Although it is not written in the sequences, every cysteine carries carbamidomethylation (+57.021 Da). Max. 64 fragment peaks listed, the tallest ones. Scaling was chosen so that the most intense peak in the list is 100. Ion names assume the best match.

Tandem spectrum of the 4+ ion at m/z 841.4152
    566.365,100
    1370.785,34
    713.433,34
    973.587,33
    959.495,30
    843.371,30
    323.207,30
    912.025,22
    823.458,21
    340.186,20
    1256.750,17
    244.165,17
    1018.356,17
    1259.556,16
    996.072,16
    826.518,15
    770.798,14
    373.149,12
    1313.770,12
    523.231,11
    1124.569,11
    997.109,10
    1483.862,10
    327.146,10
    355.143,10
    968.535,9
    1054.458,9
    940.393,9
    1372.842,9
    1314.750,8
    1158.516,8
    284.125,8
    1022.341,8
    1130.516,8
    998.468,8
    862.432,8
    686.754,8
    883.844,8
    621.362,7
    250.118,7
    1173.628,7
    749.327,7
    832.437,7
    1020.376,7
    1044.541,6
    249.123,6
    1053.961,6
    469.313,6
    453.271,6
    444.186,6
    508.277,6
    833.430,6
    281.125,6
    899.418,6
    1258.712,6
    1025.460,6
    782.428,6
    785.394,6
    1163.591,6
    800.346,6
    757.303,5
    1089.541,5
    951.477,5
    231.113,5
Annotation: 244.165 [y2]; 469.313 [y4]; 566.365 [y5]; 713.433 [y6]; 826.518 [y7]; 973.587 [y8]; 1256.750 [y11]; 1313.770 [y12]; 1370.785 [y13]; 1483.862 [y14]; 912.025 [y17++]; 996.072 [y19++]; 782.428 [y22+++]; 757.303 [b6]; 1018.356 [b8]; 686.754 [b11++]; 770.798 [b13++]; 883.844 [b15++]; 940.393 [b16++]; 1025.460 [b18++]; 1053.961 [b19++]; 323.207 [int(PPK)]; 340.186 [int(PEL)]; 355.143 [int(CPP)]; 453.271 [int(PELL)]; 508.277 [int(PAPEL)]; 523.231 [int(PPCPA)]; 621.362 [int(PAPELL)]; 1054.458 [b19++ isotope]
Possible sequences:
1. S[Formyl]CDKTHTCPPCPAPELLGGPSVFLFPPKPK (confidence 35%)
2. SCDKT[Formyl]HTCPPCPAPELLGGPSVFLFPPKPK (confidence 25%)
3. [Formyl]-SCDKTHTCPPCPAPELLGGPSVFLFPPKPK (confidence 15%)
4. SCDKTHT[Formyl]CPPCPAPELLGGPSVFLFPPKPK (confidence 10%)
The peaks do not settle the modification site.
Neutral mass: 3361.632 Da

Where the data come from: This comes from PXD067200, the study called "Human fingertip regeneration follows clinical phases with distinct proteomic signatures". The sample is from Homo sapiens. Recorded for this sample: material: wound fluid; clinical group: fingertip amputation wound; treatment: silicone finger cap. Peptides were produced with trypsin as the protease. Acquisition was done on Q Exactive HF.